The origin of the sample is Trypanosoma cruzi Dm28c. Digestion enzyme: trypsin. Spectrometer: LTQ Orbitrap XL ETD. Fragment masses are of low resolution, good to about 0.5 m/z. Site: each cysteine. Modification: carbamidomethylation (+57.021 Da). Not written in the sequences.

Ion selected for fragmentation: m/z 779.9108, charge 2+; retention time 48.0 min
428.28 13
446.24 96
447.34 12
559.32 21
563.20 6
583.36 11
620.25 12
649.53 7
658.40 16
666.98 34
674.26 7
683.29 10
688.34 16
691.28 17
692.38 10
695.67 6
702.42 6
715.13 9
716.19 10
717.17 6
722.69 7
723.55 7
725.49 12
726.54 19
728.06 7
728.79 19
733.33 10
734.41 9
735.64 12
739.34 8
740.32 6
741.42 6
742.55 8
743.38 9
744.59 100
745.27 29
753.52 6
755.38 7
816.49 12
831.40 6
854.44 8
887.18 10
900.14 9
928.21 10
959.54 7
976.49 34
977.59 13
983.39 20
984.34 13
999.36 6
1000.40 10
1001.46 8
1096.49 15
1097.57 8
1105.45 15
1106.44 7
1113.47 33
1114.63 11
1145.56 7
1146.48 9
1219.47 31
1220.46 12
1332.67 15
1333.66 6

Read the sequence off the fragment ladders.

The precursor at m/z 779.9108, charge 2+, has a neutral mass of 1557.807 Da.

y ladder (C-terminus first), start = water + proton (19.018):
y? 446.24: +427.22 = residues left unassigned
y? 559.32: +113.08 = L/I
y? 688.34: +129.02 = E
y? 816.49: +128.15 = K/Q
y? 976.49: +160.00 = C(+57.02)
y? 1105.45: +128.96 = E
y? 1219.47: +114.02 = N
y? 1332.67: +113.20 = L/I
Remaining mass between the last y ion and MH+: 226.14 = maybe E + P, or L/I + L/I; order not shown

b ions: N-terminus first, starting mass one proton (1.007):
b? 583.36: +582.35 = residues left unassigned
b? 743.38: +160.02 = C(+57.02)
b? 1000.40: +257.02 = maybe A + W, or C(+57.02) + P, or E + K/Q, or R + T; order not shown
b? 1113.47: +113.07 = L/I
Spacing between the final b ion and MH+ minus water: 427.33 = residues left unassigned

Reading, N- to C-terminus: {226.14}LNEC(K/Q)EL{427.22} (unresolved stretches are given as masses). Any L could be I.

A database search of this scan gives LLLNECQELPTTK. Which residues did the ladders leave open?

226.14 Da is LL, whose residues add up to 226.168.
427.22 Da is PTTK, whose residues add up to 427.243.
Peptide mass: 1557.807 Da (calculated).

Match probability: 0.99
Explained peaks: 428.28 (y4-H2O+), 446.24 (y4+), 447.34 (y4+ M+1), 559.32 (y5+), 583.36 (b5+), 666.98 (y11++), 688.34 (y6+), 723.55 (y12++), 743.38 (b6+), 816.49 (y7+), 854.44 (b7-NH3+), 959.54 (y8-NH3+), 976.49 (y8+), 977.59 (y8+ M+1), 983.39 (b8-NH3+), 984.34 (b8-NH3+ M+1), 1000.40 (b8+), 1001.46 (b8+ M+1), 1096.49 (b9-NH3+), 1097.57 (b9-NH3+ M+1), 1105.45 (y9+), 1106.44 (y9+ M+1), 1113.47 (b9+), 1114.63 (b9+ M+1), 1219.47 (y10+), 1220.46 (y10+ M+1), 1332.67 (y11+), 1333.66 (y11+ M+1)